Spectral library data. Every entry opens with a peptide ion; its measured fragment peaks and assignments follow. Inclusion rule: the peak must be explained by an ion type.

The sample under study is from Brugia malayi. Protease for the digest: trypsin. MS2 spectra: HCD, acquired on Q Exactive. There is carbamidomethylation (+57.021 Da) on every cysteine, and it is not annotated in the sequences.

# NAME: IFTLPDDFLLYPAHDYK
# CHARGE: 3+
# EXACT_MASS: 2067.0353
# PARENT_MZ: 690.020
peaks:
110.071  350 = imm H
120.080  1000 = imm F
129.102  47 = y1-H2O
136.075  546 = imm Y
147.112  91 = y1
185.091  44 = internal PD-CO
187.143  210 = internal TL-CO
213.086  87 = internal PD
215.138  42 = internal TL
233.164  966 = a2
253.091  340 = internal HD
261.159  361 = b2
310.174  207 = y2
324.129  57 = internal AHD
328.112  633 = internal PDD
344.195  204 = b3-H2O
362.205  249 = b3
421.180  188 = internal PAHD
425.201  57 = y3
475.179  81 = internal PDDF
562.261  67 = y4
584.243  68 = internal PAHDY
588.262  65 = internal PDDFL
701.347  68 = internal PDDFLL
730.348  485 = y6
797.376  477 = y13(2+)
853.920  74 = y14(2+)
893.414  282 = y7
904.446  148 = y15(2+)
904.941  229 = y15(2+)+i
977.978  58 = y16(2+)
1006.492  81 = y8
How sure: near certain